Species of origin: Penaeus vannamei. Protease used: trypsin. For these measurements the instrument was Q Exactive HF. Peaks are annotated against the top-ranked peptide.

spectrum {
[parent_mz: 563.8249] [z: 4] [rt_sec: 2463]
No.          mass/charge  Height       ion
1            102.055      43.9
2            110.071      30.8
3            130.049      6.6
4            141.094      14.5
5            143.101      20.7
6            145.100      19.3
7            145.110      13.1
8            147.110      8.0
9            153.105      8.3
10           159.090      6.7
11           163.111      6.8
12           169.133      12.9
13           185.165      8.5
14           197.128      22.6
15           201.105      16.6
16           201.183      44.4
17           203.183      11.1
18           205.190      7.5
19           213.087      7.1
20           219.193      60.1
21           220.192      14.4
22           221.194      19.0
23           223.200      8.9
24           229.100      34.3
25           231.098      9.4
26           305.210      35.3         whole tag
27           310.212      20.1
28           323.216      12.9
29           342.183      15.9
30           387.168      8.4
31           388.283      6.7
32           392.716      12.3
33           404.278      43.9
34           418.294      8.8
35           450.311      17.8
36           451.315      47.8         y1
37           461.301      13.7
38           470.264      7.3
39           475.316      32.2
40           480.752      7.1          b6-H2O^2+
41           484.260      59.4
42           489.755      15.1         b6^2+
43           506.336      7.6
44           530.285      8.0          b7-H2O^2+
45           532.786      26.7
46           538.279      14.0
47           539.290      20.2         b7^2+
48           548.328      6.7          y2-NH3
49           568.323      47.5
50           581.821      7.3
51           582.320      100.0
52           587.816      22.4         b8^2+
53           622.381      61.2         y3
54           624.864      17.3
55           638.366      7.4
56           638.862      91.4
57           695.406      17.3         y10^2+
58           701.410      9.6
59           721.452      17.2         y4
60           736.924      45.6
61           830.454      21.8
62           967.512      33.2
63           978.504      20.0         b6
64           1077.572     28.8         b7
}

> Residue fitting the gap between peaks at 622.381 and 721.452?
Taking the difference yields 99.071, in agreement with valine (V), residue mass 99.068.

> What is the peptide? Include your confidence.
VK(itraq8)DTDDVPMILVGNK(itraq8), probability 99%

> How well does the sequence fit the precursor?
The theoretical m/z is 563.8250, which gives an error of -0.1 ppm.

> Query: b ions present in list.
b6, b7 and b8.

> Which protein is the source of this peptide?
small monomeric GTPase (C7M84_008054, A0A3R7M6R9), residues 103 to 117; it is shared, with other genes numbering 2.